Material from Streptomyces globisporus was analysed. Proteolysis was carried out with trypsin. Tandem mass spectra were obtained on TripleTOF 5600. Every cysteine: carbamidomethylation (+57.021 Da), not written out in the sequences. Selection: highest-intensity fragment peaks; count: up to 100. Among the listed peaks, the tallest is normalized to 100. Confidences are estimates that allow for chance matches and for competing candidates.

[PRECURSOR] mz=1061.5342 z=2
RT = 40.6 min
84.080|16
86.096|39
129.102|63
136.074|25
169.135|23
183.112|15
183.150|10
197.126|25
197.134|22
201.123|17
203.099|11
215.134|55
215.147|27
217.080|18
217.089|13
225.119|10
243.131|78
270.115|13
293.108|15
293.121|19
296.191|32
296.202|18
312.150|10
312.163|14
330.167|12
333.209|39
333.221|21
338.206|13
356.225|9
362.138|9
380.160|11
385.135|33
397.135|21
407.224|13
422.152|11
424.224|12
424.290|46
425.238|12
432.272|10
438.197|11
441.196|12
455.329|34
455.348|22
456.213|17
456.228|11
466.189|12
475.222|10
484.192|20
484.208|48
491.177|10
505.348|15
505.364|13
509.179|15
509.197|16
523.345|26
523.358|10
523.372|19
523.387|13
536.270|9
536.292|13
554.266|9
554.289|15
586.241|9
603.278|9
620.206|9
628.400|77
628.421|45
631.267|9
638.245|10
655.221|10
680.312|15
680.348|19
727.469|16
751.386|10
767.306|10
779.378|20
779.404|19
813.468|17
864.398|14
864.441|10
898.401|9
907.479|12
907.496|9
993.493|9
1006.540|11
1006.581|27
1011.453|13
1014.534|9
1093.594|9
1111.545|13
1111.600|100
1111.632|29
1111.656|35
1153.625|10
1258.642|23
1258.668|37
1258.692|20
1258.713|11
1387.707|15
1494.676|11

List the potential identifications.
  ELLSEYEFPGDDVPVVKVS - 0.99

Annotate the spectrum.
y(11) 1111.600, b(2) 243.131, y(6) 628.400, internal PVVK 424.290, y(3) 333.209, imm. L/I 86.096, y(12) 1258.668, internal PGDD 385.135, imm. Y 136.074, imm. K-NH3 84.080, y(7) 727.469, y(13) 1387.707, b(5)-H2O 554.289, b(7) 864.398, b(3)-H2O 338.206, b(8) 1011.453, internal LSE 330.167, b(4)-H2O 425.238, b(13) 1494.676, internal EYE 422.152, internal PVVKV 523.358, b(2)-H2O 225.119, b(3) 356.225, y(10) 1014.534, y(11)-H2O 1093.594

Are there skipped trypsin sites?
The sequence shows 1: after K17.